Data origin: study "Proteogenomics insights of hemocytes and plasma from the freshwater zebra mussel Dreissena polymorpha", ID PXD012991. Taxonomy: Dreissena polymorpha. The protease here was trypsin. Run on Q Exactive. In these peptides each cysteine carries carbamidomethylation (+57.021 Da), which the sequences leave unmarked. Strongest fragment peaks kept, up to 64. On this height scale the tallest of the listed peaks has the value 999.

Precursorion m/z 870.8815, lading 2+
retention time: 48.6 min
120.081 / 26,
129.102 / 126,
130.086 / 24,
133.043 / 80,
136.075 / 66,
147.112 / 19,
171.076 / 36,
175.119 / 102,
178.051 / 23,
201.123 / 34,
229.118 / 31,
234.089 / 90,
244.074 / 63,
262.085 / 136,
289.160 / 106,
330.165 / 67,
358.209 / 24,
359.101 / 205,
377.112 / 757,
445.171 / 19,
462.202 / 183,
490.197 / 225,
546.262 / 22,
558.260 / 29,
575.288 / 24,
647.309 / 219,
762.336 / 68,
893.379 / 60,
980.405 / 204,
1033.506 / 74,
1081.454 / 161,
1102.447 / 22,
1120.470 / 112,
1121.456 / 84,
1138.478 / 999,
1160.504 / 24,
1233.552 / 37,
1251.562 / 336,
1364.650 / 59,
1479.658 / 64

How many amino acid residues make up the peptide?
15 residues long.

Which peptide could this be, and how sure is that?
CTDLIGTSMDTQENR (prob. 99%)

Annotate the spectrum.
175.119 [y1], 289.160 [y2], 546.262 [y4], 647.309 [y5], 762.336 [y6], 893.379 [y7], 980.405 [y8], 1081.454 [y9], 1138.478 [y10], 1251.562 [y11], 1364.650 [y12], 262.085 [b2], 377.112 [b3], 490.197 [b4], 1120.470 [y10-H2O], 1121.456 [y10-NH3], 1233.552 [y11-H2O], 244.074 [b2-H2O], 359.101 [b3-H2O], 133.043 [a1], 234.089 [a2], 462.202 [a4], 201.123 [internal DL-CO], 229.118 [internal DL], 330.165 [internal TDL]

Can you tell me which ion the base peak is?
That's y10 at m/z 1138.478, in other words the last 10 residues (GTSMDTQENR), charge 1+.

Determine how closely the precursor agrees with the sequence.
The calculated m/z is 870.8800, so the error is +1.7 ppm.